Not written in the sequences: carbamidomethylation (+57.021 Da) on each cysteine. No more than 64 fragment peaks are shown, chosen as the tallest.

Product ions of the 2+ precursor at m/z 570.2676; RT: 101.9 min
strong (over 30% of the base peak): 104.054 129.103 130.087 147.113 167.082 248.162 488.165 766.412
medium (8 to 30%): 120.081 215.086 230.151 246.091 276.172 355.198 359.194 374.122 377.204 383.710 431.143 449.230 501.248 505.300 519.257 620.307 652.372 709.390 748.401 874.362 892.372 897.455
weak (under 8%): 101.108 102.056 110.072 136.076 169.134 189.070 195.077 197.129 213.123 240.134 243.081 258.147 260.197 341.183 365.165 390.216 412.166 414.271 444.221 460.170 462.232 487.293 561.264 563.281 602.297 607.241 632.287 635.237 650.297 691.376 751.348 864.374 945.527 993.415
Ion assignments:
mz,ion
101.11,imm(K)
102.06,imm(E)
104.05,imm(M)
120.08,imm(F)
129.10,y(1)-H2O
130.09,y(1)-NH3
147.11,y(1)
189.07,int. MG
215.09,a(2)
230.15,y(2)-H2O
240.13,int. KE-H2O
243.08,b(2)
246.09,int. MGG
248.16,y(2)
258.15,int. KE
276.17,int. FK
355.20,y(6)²⁺
359.19,y(3)-H2O
374.12,b(3)
377.20,y(3)
383.71,y(7)²⁺
390.22,int. GGFK
431.14,b(4)
449.23,y(8)²⁺
460.17,a(5)
487.29,y(4)-H2O
488.17,b(5)
505.30,y(4)
561.26,parent-H2O²⁺
607.24,a(6)
635.24,b(6)
652.37,y(5)
691.38,y(6)-H2O
709.39,y(6)
748.40,y(7)-H2O
766.41,y(7)
864.37,a(8)
874.36,b(8)-H2O
892.37,b(8)
897.46,y(8)
993.42,b(9)
Proposed peptide: (pyro)-QMMGGFKETK
Est. probability: 0.99
Lower-ranked matches: none
Precursor mass error: +4.9 ppm
Taxon: Homo sapiens
Precursor neutral mass: 1138.521 Da
Stretches of unproven order: Q1-M2

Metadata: The biological material was derived from Homo sapiens. Sample details: material: cell line; strain: OVCA433. Protease used: trypsin. Peptide fragmentation: HCD.